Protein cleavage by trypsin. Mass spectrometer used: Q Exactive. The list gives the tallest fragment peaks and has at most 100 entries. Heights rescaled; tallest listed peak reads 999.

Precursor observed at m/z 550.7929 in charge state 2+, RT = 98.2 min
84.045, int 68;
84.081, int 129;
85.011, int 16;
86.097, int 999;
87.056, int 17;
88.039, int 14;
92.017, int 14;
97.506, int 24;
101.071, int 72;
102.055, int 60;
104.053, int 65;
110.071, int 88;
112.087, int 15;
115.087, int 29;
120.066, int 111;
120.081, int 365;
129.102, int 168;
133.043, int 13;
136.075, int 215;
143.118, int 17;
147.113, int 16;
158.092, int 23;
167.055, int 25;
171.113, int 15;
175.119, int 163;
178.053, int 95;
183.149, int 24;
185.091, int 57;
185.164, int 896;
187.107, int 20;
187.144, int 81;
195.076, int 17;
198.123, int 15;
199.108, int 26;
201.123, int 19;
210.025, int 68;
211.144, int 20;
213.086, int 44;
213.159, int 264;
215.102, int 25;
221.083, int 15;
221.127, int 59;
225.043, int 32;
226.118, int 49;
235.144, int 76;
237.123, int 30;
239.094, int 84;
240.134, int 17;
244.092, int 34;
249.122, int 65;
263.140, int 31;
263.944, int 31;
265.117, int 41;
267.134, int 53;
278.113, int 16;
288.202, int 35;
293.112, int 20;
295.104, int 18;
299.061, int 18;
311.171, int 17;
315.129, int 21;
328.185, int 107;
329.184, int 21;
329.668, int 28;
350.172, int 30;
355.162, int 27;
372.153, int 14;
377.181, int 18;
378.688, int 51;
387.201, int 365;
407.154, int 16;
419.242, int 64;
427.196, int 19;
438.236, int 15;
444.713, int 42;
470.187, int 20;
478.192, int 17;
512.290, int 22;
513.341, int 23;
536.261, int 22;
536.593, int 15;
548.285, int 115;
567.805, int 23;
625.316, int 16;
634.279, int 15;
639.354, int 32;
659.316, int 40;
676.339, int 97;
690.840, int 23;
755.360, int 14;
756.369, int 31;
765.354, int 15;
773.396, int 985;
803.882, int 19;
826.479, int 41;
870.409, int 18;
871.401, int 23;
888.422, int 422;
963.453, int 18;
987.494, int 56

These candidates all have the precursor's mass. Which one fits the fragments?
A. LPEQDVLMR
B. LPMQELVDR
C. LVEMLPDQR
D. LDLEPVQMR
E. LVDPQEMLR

E, sequence LVDPQEMLR.

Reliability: 99%
Annotation:
y1	175.119
y2	288.202
y3	419.242
y4	548.285
y5	676.339
y6	773.396
y6 2+	387.201
y7	888.422
y7 2+	444.713
y8	987.494
b2	213.159
b3	328.185
y1-NH3	158.092
y5-NH3	659.316
y5-H2O 2+	329.668
y6-NH3	756.369
y6-NH3 2+	378.688
y7-H2O	870.409
y7-NH3	871.401
a2	185.164
internal-DP-CO	185.091
internal-VD-CO	187.107
internal-PQ-CO	198.123
internal-DP	213.086
internal-VD	215.102
internal-PQ	226.118
internal-PQE	355.162
internal-DPQE	470.187
E-H2O immonium	84.045
L/I immonium	86.097
D immonium	88.039
Q immonium	101.071
E immonium	102.055
M immonium	104.053
R-NH3 immonium	112.087